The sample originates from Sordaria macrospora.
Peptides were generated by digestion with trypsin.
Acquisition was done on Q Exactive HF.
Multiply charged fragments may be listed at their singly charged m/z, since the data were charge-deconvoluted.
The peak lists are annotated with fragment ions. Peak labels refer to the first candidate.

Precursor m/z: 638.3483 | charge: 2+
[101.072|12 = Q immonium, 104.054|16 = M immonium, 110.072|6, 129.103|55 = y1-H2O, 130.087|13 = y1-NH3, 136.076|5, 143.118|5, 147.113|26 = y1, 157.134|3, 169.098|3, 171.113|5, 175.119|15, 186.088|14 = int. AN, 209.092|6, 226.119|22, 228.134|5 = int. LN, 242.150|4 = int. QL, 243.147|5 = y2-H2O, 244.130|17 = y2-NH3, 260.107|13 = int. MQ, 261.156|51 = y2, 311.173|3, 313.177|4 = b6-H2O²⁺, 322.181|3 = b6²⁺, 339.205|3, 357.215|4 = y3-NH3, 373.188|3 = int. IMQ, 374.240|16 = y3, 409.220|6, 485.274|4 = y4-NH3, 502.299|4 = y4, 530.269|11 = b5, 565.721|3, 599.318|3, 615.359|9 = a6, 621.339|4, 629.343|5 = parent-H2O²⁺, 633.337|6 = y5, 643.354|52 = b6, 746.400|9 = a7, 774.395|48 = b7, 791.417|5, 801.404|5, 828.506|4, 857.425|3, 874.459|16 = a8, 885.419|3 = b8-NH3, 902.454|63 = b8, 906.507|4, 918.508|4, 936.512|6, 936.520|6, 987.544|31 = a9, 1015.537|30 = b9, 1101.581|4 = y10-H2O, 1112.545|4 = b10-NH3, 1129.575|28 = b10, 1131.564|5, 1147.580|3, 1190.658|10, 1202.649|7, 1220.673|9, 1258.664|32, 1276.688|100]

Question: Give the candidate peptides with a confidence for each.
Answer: RANSTIMQLNK
Posterior probability: 99%

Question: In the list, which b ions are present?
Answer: b5, b6, b7, b8, b9 and b10.

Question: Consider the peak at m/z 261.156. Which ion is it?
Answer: The signal at m/z 261.156 is annotated y2: the last 2 residues (NK), charge 1+.